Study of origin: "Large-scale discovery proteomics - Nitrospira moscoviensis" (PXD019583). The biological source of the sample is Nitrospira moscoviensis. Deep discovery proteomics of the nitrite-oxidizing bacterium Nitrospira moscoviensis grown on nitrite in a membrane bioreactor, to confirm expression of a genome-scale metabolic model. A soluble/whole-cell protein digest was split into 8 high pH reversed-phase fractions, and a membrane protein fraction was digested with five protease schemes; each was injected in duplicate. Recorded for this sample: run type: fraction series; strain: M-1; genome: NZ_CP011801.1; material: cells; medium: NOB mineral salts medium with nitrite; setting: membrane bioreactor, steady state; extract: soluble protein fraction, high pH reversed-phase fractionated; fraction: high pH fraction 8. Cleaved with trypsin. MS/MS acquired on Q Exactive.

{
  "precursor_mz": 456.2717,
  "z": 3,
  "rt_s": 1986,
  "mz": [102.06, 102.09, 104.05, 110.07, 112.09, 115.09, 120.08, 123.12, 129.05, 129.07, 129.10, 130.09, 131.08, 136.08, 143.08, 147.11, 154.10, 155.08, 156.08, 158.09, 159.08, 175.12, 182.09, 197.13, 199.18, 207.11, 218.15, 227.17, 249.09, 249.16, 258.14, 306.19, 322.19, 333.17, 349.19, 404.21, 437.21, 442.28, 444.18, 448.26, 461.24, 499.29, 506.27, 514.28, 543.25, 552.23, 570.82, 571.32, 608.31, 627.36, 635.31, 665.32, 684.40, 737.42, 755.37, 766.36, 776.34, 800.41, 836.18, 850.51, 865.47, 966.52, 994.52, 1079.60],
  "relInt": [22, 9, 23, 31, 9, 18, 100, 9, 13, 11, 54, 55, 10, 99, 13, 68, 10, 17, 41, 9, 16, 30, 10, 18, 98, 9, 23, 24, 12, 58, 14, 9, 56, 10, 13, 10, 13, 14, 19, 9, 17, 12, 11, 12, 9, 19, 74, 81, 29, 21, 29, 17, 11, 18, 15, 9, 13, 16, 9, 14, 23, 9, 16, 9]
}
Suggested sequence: IILARPAVEAGEK
How sure: 99%
PTMs: none
Elemental formula: C61H107N17O18
Monoisotopic mass: 1365.7980 Da
Mass error: -3.5 ppm
Bonds covered: 7 of 12
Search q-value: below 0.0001
From protein: PhoH-like protein (ybeZ, A0A0K2GJL4)
Species: Nitrospira moscoviensis
Measured neutral mass: 1365.793 Da
What each peak is: 147.11 y1, 333.17 y3, 404.21 y4, 800.41 y8, 514.28 y10(2+), 570.82 y11(2+), 627.36 y12(2+), 227.17 b2, 129.10 y1-H2O, 130.09 y1-NH3, 258.14 y2-H2O, 199.18 a2, 102.06 imm(E), 112.09 imm(R-NH3), 571.32 y11(2+) M+1